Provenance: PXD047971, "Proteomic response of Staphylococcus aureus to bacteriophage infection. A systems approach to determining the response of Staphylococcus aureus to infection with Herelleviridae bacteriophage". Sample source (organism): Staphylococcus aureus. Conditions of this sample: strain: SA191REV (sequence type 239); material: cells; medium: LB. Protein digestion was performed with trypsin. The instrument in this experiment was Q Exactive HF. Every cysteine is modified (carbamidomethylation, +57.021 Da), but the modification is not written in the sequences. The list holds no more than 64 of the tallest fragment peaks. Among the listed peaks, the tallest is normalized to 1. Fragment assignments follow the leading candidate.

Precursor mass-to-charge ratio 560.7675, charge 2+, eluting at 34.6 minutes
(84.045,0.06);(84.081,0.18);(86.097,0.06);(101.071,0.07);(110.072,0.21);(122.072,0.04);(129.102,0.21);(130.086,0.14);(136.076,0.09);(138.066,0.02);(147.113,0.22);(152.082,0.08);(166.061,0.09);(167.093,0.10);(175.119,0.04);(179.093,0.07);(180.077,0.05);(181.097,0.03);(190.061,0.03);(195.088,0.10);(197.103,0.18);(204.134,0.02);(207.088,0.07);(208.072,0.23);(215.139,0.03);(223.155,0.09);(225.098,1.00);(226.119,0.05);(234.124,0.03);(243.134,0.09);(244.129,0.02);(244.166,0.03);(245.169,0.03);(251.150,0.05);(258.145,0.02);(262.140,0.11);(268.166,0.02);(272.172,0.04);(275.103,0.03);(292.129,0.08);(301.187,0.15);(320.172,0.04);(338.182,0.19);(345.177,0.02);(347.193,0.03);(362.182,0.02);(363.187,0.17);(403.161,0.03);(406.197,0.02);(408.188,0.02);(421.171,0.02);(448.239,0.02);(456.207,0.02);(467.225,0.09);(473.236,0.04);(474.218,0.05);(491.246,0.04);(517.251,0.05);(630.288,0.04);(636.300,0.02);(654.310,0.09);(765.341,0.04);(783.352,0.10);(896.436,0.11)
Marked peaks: y1 147.113, y2 262.140, y3 363.187, y4 491.246, y5 654.310, y6 783.352, y7 896.436, y8²⁺ 517.251, b2 225.098, b3 338.182, b4 467.225, b5 630.288, y1-H2O 129.102, y1-NH3 130.086, y2-H2O 244.129, y3-H2O 345.177, y4-H2O 473.236, y4-NH3 474.218, y5-H2O 636.300, y6-H2O 765.341, b2-H2O 207.088, b3-H2O 320.172, a2 197.103, IE-CO internal 215.139, HI-CO internal 223.155, IE internal 243.134, HI internal 251.150, YQ internal 292.129, EYQ-H2O internal 403.161, IEY internal 406.197, EYQ internal 421.171, immonium E-H2O 84.045, immonium K-NH3 84.081, immonium L/I 86.097, immonium Q 101.071, immonium H 110.072, immonium Y 136.076
First choice: SHIEYQTDK, probability 99%
Calculated mass: 1119.5197 Da
Error: +0.7 ppm
Bonds covered: 8 of 8
Species: Staphylococcus aureus
Measured neutral mass: 1119.520 Da
Residues the ladder does not order: none